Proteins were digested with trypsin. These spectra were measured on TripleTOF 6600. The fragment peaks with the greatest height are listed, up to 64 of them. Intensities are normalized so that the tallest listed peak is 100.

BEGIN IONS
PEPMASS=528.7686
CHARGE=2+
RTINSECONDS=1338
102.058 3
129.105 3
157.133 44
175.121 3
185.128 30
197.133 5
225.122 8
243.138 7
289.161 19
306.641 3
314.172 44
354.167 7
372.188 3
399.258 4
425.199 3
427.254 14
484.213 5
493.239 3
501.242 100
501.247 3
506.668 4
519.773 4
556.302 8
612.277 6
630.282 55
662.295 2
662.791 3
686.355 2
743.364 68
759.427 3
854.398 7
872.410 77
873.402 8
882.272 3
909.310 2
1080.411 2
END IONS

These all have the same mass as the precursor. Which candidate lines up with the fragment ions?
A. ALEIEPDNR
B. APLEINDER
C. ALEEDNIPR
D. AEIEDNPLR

It is A, ALEIEPDNR. b and y ions matched to peaks: 11 for A, 1 for B, 6 for C and 4 for D.

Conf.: secure
Peak annotations:
157.13 a2+
175.12 y1+
185.13 b2+
289.16 y2+
306.64 y5-H2O++
314.17 b3+
372.19 y6++
399.26 a4+
427.25 b4+
484.21 y4-NH3+
501.24 y4+
556.30 b5+
612.28 y5-H2O+
630.28 y5+
743.36 y6+
854.40 y7-H2O+
872.41 y7+